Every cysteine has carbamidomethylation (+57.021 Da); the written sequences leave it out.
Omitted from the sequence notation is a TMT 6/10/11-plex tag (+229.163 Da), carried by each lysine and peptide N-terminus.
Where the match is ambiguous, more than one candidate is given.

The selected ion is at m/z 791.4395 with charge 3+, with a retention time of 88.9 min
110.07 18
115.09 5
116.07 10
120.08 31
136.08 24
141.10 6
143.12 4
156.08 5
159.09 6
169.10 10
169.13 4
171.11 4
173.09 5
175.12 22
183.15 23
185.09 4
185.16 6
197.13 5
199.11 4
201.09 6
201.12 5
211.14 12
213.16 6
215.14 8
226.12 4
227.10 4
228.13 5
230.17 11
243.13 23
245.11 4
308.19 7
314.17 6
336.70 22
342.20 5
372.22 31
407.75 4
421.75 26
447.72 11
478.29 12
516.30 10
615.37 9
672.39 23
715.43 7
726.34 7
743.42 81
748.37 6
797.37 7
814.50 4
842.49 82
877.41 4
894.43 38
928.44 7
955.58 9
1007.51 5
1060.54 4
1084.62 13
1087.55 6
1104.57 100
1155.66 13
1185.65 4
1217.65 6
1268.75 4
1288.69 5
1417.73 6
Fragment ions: 120.08 -> imm(F) | 141.10 -> internal PA-CO | 143.12 -> internal AV-CO | 169.10 -> internal PA | 171.11 -> internal AV | 173.09 -> internal AT | 175.12 -> y1 | 183.15 -> internal LP-CO | 185.16 -> internal VI-CO | 201.09 -> internal EA | 211.14 -> internal LP | 213.16 -> internal VI | 215.14 -> internal IE-CO | 228.13 -> internal QV | 230.17 -> intact tag | 243.13 -> internal IE | 314.17 -> internal IEA | 342.20 -> internal VIE | 447.72 -> y8²⁺ | 516.30 -> b3 | 615.37 -> b4 | 672.39 -> b5 | 715.43 -> a6 | 726.34 -> y6 | 743.42 -> b6 | 797.37 -> y7 | 814.50 -> a7 | 842.49 -> b7 | 877.41 -> y8-NH3 | 894.43 -> y8 | 955.58 -> b8 | 1007.51 -> y9 | 1084.62 -> b9 | 1087.55 -> y10-NH3 | 1104.57 -> y10 | 1155.66 -> b10 | 1217.65 -> y11 | 1268.75 -> b11 | 1288.69 -> y12 | 1417.73 -> y13
Shortlist: {"ASQVGAVIEALPLPATTSFDR": "firm"}
Modified residues: only the fixed ones
Chemical formula: C103[13C]4H175N26[15N]O33
Error: +0.7 ppm
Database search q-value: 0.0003
Protein match: Thiamine-monophosphate kinase (thiL, Q54757)

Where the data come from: Taxonomy: Synechococcus elongatus PCC 7942 = FACHB-805. Sample details: strain: PCC 7942; time: dawn; extract: insoluble pellet fraction. Peptides were produced with trypsin as the protease. Spectra were acquired by HCD fragmentation; the instrument was Orbitrap Fusion Lumos.